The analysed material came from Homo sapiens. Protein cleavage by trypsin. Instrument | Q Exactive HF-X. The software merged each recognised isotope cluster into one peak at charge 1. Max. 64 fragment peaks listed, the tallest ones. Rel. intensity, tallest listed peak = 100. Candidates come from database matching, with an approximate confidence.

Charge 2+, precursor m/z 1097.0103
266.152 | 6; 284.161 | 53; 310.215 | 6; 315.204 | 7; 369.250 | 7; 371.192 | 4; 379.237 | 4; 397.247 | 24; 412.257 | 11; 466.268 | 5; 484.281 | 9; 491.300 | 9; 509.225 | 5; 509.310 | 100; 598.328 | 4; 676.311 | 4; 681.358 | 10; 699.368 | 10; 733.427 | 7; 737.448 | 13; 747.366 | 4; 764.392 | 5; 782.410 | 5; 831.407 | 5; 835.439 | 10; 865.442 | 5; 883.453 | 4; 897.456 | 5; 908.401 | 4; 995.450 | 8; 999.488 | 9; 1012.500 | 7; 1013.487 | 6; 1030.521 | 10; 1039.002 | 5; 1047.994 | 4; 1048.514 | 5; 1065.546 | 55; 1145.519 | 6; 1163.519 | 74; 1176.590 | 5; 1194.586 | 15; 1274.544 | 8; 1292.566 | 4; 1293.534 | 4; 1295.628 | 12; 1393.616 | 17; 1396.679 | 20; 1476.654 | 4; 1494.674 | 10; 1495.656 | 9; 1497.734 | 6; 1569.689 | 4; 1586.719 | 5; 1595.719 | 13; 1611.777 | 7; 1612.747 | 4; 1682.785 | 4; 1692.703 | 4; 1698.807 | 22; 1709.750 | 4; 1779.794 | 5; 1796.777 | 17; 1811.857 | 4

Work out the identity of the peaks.
315.204 is y3, 412.257 is y4, 509.310 is y5, 676.311 is y6, 908.401 is y8, 1163.519 is y11, 1292.566 is y12, 1393.616 is y13, 1494.674 is y14, 1595.719 is y15, 1709.750 is y16, 1796.777 is y17, 284.161 is b3, 397.247 is b4, 484.281 is b5, 598.328 is b6, 699.368 is b7, 1030.521 is b10, 897.456 is y9-H3PO4, 1065.546 is y11-H3PO4, 1145.519 is y11-H2O, 1194.586 is y12-H3PO4, 1274.544 is y12-H2O, 1295.628 is y13-H3PO4, 1396.679 is y14-H3PO4, 1476.654 is y14-H2O, 1497.734 is y15-H3PO4, 1611.777 is y16-H3PO4, 1692.703 is y16-NH3, 1698.807 is y17-H3PO4, 266.152 is b3-H2O, 379.237 is b4-H2O, 466.268 is b5-H2O, 681.358 is b7-H2O, 782.410 is b8-H2O, 883.453 is b9-H2O, 1012.500 is b10-H2O, 1013.487 is b10-NH3, 369.250 is a4, 310.215 is PVL internal

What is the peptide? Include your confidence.
SPVLSNTTTEPASTMS[+79.9663]PPPAK (near certain)